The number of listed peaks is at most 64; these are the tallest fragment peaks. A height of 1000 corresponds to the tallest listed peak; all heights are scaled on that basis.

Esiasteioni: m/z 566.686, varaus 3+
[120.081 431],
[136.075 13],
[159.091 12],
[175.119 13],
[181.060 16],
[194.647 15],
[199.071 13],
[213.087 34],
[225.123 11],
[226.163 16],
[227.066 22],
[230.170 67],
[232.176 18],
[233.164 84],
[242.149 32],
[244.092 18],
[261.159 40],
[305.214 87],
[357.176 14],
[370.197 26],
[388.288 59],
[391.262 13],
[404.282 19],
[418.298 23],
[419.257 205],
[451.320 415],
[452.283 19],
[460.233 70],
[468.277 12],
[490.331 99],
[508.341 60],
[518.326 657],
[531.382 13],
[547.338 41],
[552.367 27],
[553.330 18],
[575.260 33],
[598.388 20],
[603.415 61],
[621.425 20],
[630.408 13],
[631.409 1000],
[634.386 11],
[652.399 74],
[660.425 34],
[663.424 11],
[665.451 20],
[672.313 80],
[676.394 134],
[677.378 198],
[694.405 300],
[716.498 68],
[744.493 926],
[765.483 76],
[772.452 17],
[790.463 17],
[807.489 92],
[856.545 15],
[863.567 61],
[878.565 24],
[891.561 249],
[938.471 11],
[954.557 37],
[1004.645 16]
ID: (+304.21)-NVLLFLQDK(+304.21) (firm)
Monoisotopic mass: 1697.0373 Da | Bonds covered: 7 of 8 | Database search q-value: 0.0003 | Neutral mass: 1697.036 Da | Stretches of unproven order: Q7-D8
Marked peaks:
120.081,imm F
226.163,y1++
233.164,int(LF-CO)
242.149,int(LQ)
244.092,int(QD)
261.159,int(LF)
305.214,whole tag
357.176,int(LQD)
391.262,a1+
419.257,b1+
451.320,y1+
490.331,a2+
518.326,b2+
603.415,a3+
631.409,b3+
676.394,y3-H2O+
677.378,y3-NH3+
694.405,y3+
716.498,a4+
744.493,b4+
790.463,y4-NH3+
807.489,y4+
863.567,a5+
891.561,b5+
954.557,y5+
1004.645,b6+

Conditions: Sample from Mus musculus. Cleaved with trypsin. The mass spectrometer was Orbitrap Fusion Lumos.